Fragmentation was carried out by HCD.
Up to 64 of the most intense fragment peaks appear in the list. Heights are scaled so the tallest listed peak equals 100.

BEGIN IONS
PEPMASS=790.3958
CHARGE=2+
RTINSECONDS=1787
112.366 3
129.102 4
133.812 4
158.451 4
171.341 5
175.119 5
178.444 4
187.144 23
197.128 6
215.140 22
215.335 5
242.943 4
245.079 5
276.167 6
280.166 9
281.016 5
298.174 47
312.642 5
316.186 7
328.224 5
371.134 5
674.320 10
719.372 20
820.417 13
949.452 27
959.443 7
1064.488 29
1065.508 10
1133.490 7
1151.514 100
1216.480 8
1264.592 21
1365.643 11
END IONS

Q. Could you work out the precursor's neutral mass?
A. With 1.00728 as the proton mass, (m/z − 1.00728) × 2 = 1578.777 Da.

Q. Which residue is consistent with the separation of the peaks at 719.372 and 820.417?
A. The separation is 101.045, consistent with threonine (T) at residue mass 101.048.

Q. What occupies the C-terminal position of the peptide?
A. Residue: arginine (R).

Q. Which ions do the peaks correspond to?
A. 175.119 = y1 +R | 276.167 = y2 +T | 719.372 = y6 | 820.417 = y7 +T | 949.452 = y8 +E | 1064.488 = y9 +D | 1151.514 = y10 +S | 1264.592 = y11 +I | 1365.643 = y12 +T | 215.140 = b2 +IT | 316.186 = b3 +T | 1133.490 = y10-H2O | 674.320 = y12-H2O++ | 197.128 = b2-H2O | 298.174 = b3-H2O | 187.144 = a2 | 245.079 = internal DE

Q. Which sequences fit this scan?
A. {"ITTISDETSEQVTR": "99%"}